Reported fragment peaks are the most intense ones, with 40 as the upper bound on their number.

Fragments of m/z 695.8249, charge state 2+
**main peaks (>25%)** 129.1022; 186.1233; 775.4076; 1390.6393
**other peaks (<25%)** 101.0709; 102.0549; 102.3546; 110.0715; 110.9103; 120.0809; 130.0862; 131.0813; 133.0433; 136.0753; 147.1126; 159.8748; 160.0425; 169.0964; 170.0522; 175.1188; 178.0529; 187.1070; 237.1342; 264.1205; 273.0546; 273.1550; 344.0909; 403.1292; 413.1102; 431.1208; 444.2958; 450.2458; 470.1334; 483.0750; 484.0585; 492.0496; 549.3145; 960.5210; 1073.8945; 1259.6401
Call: C[Pyro-carbamidomethyl]EASGKPEVQFR (fair, 75%) / anything else (speculative, 25%)
Precursor neutral mass: 1389.635 Da
Peak identities: 175.1188 y1+; 450.2458 y3+; 549.3145 y4+; 775.4076 y6+; 960.5210 y8+; 273.0546 b2+; 344.0909 b3+; 431.1208 b4+; 413.1102 b4-H2O+; 470.1334 b5-H2O+; 403.1292 a4+; 1390.6393 parent+; 273.1550 internal SGK; 101.0709 immonium Q; 102.0549 immonium E; 120.0809 immonium F

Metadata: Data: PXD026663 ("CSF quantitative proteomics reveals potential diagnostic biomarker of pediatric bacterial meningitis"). In terms of species, the sample is from Homo sapiens. Sample details: material: cerebrospinal fluid. The proteins underwent trypsin digestion. Acquisition was done on Q Exactive. Multiply charged fragments may be listed at their singly charged m/z, since the data were charge-deconvoluted.